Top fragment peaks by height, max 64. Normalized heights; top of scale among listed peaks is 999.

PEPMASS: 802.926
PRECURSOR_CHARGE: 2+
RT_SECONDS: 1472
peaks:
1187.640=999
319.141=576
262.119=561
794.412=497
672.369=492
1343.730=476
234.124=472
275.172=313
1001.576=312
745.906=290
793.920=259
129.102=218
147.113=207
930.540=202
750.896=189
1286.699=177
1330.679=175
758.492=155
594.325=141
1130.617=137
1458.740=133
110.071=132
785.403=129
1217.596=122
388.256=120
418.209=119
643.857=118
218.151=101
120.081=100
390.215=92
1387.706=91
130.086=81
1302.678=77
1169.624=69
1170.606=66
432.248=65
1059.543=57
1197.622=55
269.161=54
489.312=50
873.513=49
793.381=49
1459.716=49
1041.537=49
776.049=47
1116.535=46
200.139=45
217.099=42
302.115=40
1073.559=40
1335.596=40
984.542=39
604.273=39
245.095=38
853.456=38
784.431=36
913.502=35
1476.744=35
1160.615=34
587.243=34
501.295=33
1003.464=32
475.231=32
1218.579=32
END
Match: NFGVGEAGDRLTIGAK, probability 0.99
PTMs: none; Theoretical neutral mass: 1603.8318 Da; Intensity explained: 86%; Source protein: Large ribosomal subunit protein uL5 (rpl5, Q6LXE0); Taxon: Methanococcus maripaludis; Cleavage: one end was not made by the enzyme
Fragment ions:
| m/z | ion |
|---|---|
| 120.081 | imm. F |
| 129.102 | y1-H2O+ |
| 130.086 | y1-NH3+ |
| 147.113 | y1+ |
| 200.139 | y2-H2O+ |
| 218.151 | y2+ |
| 234.124 | a2+ |
| 245.095 | b2-NH3+ |
| 262.119 | b2+ |
| 275.172 | y3+ |
| 302.115 | b3-NH3+ |
| 319.141 | b3+ |
| 388.256 | y4+ |
| 390.215 | a4+ |
| 418.209 | b4+ |
| 475.231 | b5+ |
| 501.295 | y10++ |
| 587.243 | b6-NH3+ |
| 594.325 | y12++ |
| 604.273 | b6+ |
| 643.857 | y13++ |
| 672.369 | y14++ |
| 745.906 | y15++ |
| 758.492 | y7+ |
| 793.920 | p-H2O++ |
| 794.412 | p-NH3++ |
| 873.513 | y8+ |
| 930.540 | y9+ |
| 984.542 | y10-NH3+ |
| 1001.576 | y10+ |
| 1003.464 | b10+ |
| 1130.617 | y11+ |
| 1169.624 | y12-H2O+ |
| 1170.606 | y12-NH3+ |
| 1187.640 | y12+ |
| 1217.596 | b12+ |
| 1286.699 | y13+ |
| 1302.678 | a13+ |
| 1330.679 | b13+ |
| 1343.730 | y14+ |
| 1387.706 | b14+ |
| 1458.740 | b15+ |

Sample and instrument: The study covers Nitratidesulfovibrio vulgaris str. Hildenborough and Methanococcus maripaludis S2. Recorded for this sample: treatment: monoculture; material: whole cells; medium: CCMA medium, anaerobic, 37 °C; time: stationary phase. Enzymatic digestion was performed using trypsin. Data were collected with HCD fragmentation on Orbitrap Exploris 480.